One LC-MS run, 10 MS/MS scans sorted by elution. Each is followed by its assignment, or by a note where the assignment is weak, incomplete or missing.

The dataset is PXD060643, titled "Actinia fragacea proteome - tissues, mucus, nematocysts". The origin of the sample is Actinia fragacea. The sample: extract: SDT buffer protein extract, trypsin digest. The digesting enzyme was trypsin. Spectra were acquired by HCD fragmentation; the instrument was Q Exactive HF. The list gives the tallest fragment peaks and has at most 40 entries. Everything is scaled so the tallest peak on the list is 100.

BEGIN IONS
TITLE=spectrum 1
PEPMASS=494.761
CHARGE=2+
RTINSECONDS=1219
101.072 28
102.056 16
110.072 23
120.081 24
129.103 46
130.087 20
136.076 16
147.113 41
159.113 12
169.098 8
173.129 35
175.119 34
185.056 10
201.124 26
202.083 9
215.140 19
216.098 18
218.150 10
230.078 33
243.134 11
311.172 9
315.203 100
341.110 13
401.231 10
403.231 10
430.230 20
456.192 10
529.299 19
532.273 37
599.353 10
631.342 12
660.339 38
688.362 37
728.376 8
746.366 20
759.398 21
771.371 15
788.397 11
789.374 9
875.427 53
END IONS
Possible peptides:
* ISQMVDPAK [0.99]
Formula: C42H73N11O14S
Measured neutral mass: 987.507 Da
Fragment annotation: 101.072 imm. Q, 129.103 y1-H2O, 130.087 y1-NH3, 147.113 y1, 169.098 PA internal, 173.129 a2, 201.124 b2, 216.098 SQ internal, 218.150 y2, 311.172 b3-H2O, 315.203 y3, 430.230 y4, 529.299 y5, 660.339 y6, 771.371 b7, 788.397 y7, 875.427 y8

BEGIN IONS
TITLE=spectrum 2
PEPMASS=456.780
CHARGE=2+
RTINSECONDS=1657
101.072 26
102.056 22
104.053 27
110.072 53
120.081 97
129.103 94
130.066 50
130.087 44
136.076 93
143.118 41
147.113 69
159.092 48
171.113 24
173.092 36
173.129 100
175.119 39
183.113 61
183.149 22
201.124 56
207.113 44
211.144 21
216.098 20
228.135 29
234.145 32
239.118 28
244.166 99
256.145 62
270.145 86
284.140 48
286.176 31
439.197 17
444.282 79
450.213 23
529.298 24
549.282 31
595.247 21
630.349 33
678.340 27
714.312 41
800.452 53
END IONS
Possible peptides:
* LNQLPLSK [0.90]
Formula: C41H73N11O12
Measured neutral mass: 911.545 Da
Fragment annotation: 101.072 imm. Q, 129.103 y1-H2O, 130.087 y1-NH3, 147.113 y1, 228.135 b2, 234.145 y2, 444.282 y4

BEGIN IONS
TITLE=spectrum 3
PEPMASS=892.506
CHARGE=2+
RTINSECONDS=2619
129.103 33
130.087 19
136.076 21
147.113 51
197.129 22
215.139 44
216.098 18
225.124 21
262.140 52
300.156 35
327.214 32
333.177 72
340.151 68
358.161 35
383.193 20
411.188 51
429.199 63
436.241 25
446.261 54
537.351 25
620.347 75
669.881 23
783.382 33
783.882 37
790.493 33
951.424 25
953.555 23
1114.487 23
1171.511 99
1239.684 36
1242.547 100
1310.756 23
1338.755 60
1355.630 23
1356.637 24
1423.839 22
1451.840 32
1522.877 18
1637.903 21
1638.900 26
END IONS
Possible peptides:
* GIRPLPGVYSQAVIADK [0.99]
Formula: C81H134N22O23
Measured neutral mass: 1782.997 Da
Fragment annotation: 129.103 y1-H2O, 130.087 y1-NH3, 136.076 imm. Y, 147.113 y1, 216.098 SQ internal, 262.140 y2, 300.156 IAD internal, 327.214 b3, 333.177 y3, 446.261 y4, 537.351 b5, 620.347 b12++, 669.881 b13++, 790.493 b8, 953.555 b9, 1239.684 b12, 1310.756 a13, 1338.755 b13, 1423.839 a14, 1451.840 b14, 1522.877 b15, 1637.903 b16, 1638.900 b16 isotope
Apparently also in the isolation window: EIDALAGYEQEESTTK, charge 2, m/z 892.42; its peaks: 358.161 b3, 429.199 b4, 436.241 y4, 951.424 y8, 1114.487 y9, 1171.511 y10, 1242.547 y11, 1355.630 y12

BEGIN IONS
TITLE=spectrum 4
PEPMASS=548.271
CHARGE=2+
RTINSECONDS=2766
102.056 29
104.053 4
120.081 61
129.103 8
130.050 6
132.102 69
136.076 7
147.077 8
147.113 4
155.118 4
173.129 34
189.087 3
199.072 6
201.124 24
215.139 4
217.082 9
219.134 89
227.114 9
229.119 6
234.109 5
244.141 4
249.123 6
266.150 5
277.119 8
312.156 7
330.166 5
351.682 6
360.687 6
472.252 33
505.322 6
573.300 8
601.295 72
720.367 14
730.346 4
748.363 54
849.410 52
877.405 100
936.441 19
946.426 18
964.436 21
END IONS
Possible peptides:
* SRIDEFESL [0.99]
Formula: C47H74N12O18
Measured neutral mass: 1094.527 Da
Fragment annotation: 102.056 imm. E, 120.081 imm. F, 132.102 y1, 189.087 ES-CO internal, 199.072 ES-H2O internal, 201.124 y2-H2O, 217.082 ES internal, 219.134 y2, 227.114 b2-NH3, 229.119 ID internal, 244.141 b2, 249.123 EF-CO internal, 277.119 EF internal, 330.166 y3-H2O, 472.252 b4, 573.300 a5, 601.295 b5, 720.367 a6, 730.346 b6-H2O, 748.363 b6, 849.410 a7, 877.405 b7, 936.441 a8, 946.426 b8-H2O, 964.436 b8

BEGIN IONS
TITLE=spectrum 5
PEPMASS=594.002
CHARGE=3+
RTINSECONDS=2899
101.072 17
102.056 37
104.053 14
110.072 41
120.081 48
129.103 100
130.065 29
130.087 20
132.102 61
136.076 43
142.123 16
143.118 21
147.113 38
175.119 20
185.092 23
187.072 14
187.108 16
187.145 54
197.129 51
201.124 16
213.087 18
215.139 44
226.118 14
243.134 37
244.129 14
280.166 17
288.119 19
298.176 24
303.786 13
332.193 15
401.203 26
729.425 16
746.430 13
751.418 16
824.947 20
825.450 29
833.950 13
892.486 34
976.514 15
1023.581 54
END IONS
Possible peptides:
* LTADLDKPPRPLTTEL [0.90]
Formula: C79H134N20O26
Measured neutral mass: 1778.984 Da
Fragment annotation: 102.056 imm. E, 132.102 y1, 187.145 a2, 197.129 b2-H2O, 215.139 b2, 243.134 y2-H2O, 288.119 TAD internal, 401.203 b4, 751.418 b14-H2O++, 824.947 b15++, 825.450 y15-NH3++, 833.950 y15++, 1023.581 y9

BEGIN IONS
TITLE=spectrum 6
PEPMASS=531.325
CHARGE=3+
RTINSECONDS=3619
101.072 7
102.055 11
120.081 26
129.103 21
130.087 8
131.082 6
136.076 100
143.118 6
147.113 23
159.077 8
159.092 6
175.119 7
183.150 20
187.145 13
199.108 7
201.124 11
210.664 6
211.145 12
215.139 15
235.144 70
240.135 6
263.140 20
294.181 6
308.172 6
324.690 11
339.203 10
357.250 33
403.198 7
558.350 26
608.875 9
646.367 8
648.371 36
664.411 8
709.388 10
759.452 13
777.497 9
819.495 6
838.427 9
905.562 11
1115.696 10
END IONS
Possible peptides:
* YVLTPLQLGHIPLK [0.99]
Formula: C77H126N18O18
Measured neutral mass: 1590.953 Da
Fragment annotation: 101.072 imm. Q, 129.103 y1-H2O, 130.087 y1-NH3, 136.076 imm. Y, 147.113 y1, 183.150 PL-CO internal, 187.145 LT-CO internal, 199.108 TP internal, 211.145 PL internal, 215.139 LT internal, 235.144 a2, 263.140 b2, 308.172 LGH internal, 339.203 PLQ internal, 357.250 y3, 558.350 y10++, 608.875 y11++, 646.367 PLQLGH internal, 664.411 y6, 777.497 y7, 905.562 y8, 1115.696 y10

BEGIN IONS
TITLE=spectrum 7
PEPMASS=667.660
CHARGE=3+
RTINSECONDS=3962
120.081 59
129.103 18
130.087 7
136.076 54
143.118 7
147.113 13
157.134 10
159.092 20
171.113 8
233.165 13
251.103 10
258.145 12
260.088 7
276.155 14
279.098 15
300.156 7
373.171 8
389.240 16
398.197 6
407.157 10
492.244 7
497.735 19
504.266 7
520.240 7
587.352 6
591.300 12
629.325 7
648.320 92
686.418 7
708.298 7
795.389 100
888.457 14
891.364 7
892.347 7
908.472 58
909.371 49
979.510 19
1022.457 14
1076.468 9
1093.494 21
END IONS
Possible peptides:
* YDWKDSNLALFGSDLEK [0.50]
* YDWKDSNLALFGSDIEK [0.50]
Measured neutral mass: 1999.958 Da
Fragment annotation for the first candidate: 120.081 imm. F, 129.103 y1-H2O, 130.087 y1-NH3, 136.076 imm. Y, 147.113 y1, 159.092 imm. W, 251.103 a2, 258.145 y2-H2O, 260.088 GSD internal, 276.155 y2, 279.098 b2, 373.171 GSDL internal, 389.240 y3, 398.197 y7++, 407.157 FGSD internal, 504.266 y4, 591.300 y5, 648.320 y6, 708.298 b5, 795.389 y7, 891.364 b7-H2O, 892.347 b7-NH3, 908.472 y8, 909.371 b7, 979.510 y9, 1022.457 b8, 1076.468 b9-NH3, 1093.494 b9

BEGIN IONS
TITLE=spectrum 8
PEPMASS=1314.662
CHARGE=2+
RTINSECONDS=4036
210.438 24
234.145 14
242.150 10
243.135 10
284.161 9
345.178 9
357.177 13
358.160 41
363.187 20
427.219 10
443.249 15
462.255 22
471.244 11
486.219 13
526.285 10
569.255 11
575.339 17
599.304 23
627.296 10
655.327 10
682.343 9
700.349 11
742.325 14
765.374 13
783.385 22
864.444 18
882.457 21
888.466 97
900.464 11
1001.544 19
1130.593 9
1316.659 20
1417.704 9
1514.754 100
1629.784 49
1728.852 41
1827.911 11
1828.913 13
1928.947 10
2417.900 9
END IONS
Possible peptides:
* IEDLQTTVVDPTGEELPSEIVESK [0.99]
Formula: C113H186N26O45
Measured neutral mass: 2627.309 Da
Fragment annotation: 234.145 y2, 242.150 LQ internal, 243.135 b2, 345.178 y3-H2O, 357.177 DLQ internal, 358.160 b3, 363.187 y3, 427.219 ELPS internal, 443.249 a4, 462.255 y4, 471.244 b4, 486.219 EDLQ internal, 526.285 PSEIV internal, 575.339 y5, 599.304 b5, 627.296 PTGEEL internal, 655.327 PSEIVE internal, 682.343 b6-H2O, 700.349 b6, 783.385 b7-H2O, 882.457 b8-H2O, 888.466 y8, 900.464 b8, 1001.544 y9, 1130.593 y10, 1316.659 y12, 1417.704 y13, 1514.754 y14, 1629.784 y15, 1728.852 y16, 1827.911 y17, 1828.913 y17 isotope

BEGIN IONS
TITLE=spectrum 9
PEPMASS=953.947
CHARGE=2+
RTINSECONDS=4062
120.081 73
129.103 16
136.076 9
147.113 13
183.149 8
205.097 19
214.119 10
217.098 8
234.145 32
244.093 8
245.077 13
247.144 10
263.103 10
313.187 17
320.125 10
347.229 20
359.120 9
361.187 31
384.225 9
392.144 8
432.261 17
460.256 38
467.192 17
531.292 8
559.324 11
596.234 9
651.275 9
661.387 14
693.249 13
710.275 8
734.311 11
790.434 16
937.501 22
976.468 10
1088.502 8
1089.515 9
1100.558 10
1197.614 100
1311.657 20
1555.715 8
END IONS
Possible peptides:
* FGFDENPYFENTVISK [0.99]
Formula: C89H123N19O28
Measured neutral mass: 1905.879 Da
Fragment annotation: 120.081 imm. F, 129.103 y1-H2O, 136.076 imm. Y, 147.113 y1, 205.097 b2, 234.145 y2, 244.093 EN internal, 245.077 DE internal, 263.103 FD internal, 320.125 GFD internal, 347.229 y3, 359.120 DEN internal, 392.144 FDE internal, 467.192 b4, 596.234 b5, 651.275 PYFEN internal, 661.387 y6, 693.249 b6-NH3, 710.275 b6, 790.434 y7, 937.501 y8, 1100.558 y9, 1197.614 y10, 1311.657 y11, 1555.715 y13

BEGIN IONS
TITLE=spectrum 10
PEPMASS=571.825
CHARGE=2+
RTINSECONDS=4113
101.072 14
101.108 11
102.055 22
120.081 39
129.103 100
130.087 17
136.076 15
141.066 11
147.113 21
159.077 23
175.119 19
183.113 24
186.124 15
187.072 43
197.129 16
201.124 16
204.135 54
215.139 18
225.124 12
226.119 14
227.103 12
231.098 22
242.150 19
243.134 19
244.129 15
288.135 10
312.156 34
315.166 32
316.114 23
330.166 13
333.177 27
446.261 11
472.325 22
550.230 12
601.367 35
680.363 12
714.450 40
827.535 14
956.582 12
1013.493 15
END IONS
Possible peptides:
* GEELLEAILR [0.99]
Formula: C50H87N13O17
Measured neutral mass: 1141.635 Da
Fragment annotation: 102.055 imm. E, 159.077 a2, 175.119 y1, 187.072 b2, 316.114 b3, 472.325 y4, 601.367 y5, 714.450 y6, 827.535 y7, 956.582 y8